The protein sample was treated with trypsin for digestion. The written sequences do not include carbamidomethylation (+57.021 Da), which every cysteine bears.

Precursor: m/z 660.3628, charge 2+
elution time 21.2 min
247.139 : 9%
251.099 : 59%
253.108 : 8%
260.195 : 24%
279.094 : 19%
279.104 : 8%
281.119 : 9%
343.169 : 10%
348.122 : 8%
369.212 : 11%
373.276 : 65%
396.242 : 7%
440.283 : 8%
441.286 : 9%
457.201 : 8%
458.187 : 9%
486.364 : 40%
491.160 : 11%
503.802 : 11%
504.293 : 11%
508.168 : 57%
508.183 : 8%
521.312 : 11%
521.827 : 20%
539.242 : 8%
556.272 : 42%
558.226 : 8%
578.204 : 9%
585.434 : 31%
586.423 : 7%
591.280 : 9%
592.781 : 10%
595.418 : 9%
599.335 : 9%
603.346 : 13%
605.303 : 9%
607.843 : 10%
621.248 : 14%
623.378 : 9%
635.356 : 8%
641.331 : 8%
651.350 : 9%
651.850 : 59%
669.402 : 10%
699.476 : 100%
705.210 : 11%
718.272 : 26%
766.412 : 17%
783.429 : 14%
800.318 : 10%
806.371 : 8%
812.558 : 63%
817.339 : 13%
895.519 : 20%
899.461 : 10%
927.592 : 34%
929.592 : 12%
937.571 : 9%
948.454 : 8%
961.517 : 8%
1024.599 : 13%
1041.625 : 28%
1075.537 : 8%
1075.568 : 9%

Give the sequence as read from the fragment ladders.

Precursor at m/z 660.3628 and 2+, hence neutral mass 1318.711 Da.

y series, reading in from the C-terminus, initial value water plus a proton (19.018):
y2 260.195: +241.177 = a mass that would fit K + L/I
y3 373.276: +113.081 = L/I
y4 486.364: +113.088 = L/I
y5 585.434: +99.070 = V
y6 699.476: +114.042 = N
y7 812.558: +113.082 = L/I
y8 927.592: +115.034 = D
y9 1041.625: +114.033 = N
From the last y ion to the whole peptide (MH+): 278.09 = a mass that would fit D + Y, or F + M, or M + M(+15.99)

b series read N-terminus first; origin at a proton (1.007):
b2 279.094: +278.087 = a mass that would fit D + Y, or M + M(+15.99)
b4 508.168: +229.074 = a mass that would fit D + N
b5 621.248: +113.080 = L/I

These singly charged ions give only part of the sequence: <278.087>NDLNVLL<241.177>. Mass does not tell L from I, so L stands for either.

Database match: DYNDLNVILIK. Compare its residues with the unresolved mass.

Gap 278.087 -> DY (278.090)
Gap 241.177 -> IK (241.179)
Its calculated mass is 1318.713 Da, and the precursor gives 1318.711.

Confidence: 99%
Peaks accounted for: a2 251.099; y2 260.195; b2 279.094; y3 373.276; int(LNVI) 440.283; int(NDLN) 457.201; y4 486.364; b4 508.168; y9^2 521.312; y5 585.434; b5 621.248; precursor-H2O^2 651.350; precursor-NH3^2 651.850; y6 699.476; b6-NH3 718.272; y7 812.558; b7-NH3 817.339; y8 927.592; y9-NH3 1024.599; y9 1041.625